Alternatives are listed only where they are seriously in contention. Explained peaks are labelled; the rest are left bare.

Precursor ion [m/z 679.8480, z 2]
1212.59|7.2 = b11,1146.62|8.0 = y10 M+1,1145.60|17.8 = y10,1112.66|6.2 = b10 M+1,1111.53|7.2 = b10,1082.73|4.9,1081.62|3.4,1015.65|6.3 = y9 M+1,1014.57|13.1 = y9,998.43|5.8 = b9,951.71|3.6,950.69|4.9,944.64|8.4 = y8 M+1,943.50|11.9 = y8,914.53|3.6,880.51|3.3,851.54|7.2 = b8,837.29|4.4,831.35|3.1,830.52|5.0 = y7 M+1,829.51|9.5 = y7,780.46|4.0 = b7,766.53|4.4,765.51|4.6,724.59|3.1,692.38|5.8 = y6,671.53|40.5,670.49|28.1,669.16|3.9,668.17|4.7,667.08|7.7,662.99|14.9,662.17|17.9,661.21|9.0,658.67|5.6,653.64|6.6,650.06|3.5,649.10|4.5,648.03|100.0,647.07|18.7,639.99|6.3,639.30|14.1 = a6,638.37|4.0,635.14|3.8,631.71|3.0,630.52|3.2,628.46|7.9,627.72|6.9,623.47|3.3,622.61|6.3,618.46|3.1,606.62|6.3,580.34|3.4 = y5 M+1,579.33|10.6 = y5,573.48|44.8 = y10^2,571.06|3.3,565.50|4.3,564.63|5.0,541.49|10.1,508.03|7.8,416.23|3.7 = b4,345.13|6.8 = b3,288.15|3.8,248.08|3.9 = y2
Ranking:
1. NVMANHLAM(ox)ITK (confidence 0.99)
Modifications: oxidation on M9; Calculated monoisotopic mass: 1357.6846 Da; Mass error: -2.3 ppm; Explained intensity: 35%; Bond coverage: 10 of 11; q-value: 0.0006; Residues whose order the peaks leave open: N1-V2

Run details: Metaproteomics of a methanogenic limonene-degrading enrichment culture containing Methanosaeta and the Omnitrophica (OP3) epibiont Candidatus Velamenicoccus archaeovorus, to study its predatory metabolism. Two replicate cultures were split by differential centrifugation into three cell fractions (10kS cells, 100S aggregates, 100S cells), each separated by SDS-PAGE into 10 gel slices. Conditions of this sample: run type: fraction series; organism: Methanosaeta and Candidatus Velamenicoccus archaeovorus (enrichment culture); material: cells; medium: methanogenic medium with limonene as carbon source; fraction: gel slice 02. Digestion enzyme: trypsin. Instrument used: LTQ Orbitrap Velos. Fragmentation used: CID. Fragment tolerance: 0.5 m/z.